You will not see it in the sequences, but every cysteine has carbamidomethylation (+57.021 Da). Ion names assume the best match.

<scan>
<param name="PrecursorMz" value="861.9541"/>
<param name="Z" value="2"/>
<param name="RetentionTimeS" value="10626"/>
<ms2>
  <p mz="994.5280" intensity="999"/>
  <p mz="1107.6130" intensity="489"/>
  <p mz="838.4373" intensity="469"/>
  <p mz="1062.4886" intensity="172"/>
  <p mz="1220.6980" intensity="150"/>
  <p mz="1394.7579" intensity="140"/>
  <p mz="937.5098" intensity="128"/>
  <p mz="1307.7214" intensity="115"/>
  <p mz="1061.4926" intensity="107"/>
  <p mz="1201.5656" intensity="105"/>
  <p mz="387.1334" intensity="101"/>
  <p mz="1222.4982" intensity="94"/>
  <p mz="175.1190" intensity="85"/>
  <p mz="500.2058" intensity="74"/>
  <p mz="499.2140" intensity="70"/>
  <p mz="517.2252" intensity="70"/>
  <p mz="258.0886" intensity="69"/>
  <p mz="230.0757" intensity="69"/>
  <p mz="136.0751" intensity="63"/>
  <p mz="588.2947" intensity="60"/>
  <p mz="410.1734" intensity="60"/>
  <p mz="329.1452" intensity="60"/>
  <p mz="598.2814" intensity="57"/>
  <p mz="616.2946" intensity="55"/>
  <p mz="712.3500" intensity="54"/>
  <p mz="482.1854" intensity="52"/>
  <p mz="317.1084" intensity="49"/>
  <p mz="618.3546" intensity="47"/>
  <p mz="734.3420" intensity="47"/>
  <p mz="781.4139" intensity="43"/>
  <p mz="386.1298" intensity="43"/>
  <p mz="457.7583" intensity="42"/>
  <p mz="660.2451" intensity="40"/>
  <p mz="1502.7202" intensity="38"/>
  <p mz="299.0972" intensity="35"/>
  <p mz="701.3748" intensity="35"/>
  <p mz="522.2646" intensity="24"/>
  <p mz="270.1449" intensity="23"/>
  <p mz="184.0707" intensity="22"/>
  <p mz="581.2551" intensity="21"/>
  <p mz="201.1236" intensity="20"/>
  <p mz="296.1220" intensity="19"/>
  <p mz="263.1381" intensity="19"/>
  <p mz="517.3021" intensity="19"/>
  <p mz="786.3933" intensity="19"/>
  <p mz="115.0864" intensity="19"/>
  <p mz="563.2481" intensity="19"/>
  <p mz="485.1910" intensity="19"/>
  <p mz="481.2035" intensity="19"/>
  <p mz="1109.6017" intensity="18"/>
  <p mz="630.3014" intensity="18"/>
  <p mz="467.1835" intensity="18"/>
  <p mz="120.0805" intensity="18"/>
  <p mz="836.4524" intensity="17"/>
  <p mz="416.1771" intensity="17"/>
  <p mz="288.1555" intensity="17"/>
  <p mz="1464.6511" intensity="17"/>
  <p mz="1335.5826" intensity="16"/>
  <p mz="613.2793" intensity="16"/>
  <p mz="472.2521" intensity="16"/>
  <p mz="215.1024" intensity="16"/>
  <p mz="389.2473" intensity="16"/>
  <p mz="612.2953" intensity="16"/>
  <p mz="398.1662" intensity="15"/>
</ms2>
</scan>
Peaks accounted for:
  175.1190 y1 +R
  389.2473 y3 +TL
  517.3021 y4 +Q
  618.3546 y5 +T
  781.4139 y6 +Y
  838.4373 y7 +G
  937.5098 y8 +V
  994.5280 y9 +G
  1107.6130 y10 +I
  1220.6980 y11 +L
  1307.7214 y12 +S
  1394.7579 y13 +S
  215.1024 b2 +VN[+0.9840]
  329.1452 b3 +N
  416.1771 b4 +S
  616.2946 b6 +SL
  786.3933 b8 +IG
  398.1662 b4-H2O
  485.1910 b5-H2O
  598.2814 b6-H2O
  712.3500 b7-NH3
  588.2947 a6
  201.1236 int. SL
  230.0757 int. N[+0.9840]N
  270.1449 int. SSL-H2O
  288.1555 int. SSL
  299.0972 int. N[+0.9840]NS-H2O
  317.1084 int. N[+0.9840]NS
  136.0751 Y immonium
Possible identities:
1. VN[+0.9840]NSSLIGVGYTQTLR (95%)
Molecular formula: C74H123N21O26
Precursor error: -0.7 ppm
Matched intensity: 68%
Backbone bonds with an ion: 13 of 15
Order taken from the database: V1-N2, T14-L15

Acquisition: Sampled organism(s): Homo sapiens. Recorded for this sample: fraction: 08. Digestion: trypsin. Dissociation method: HCD.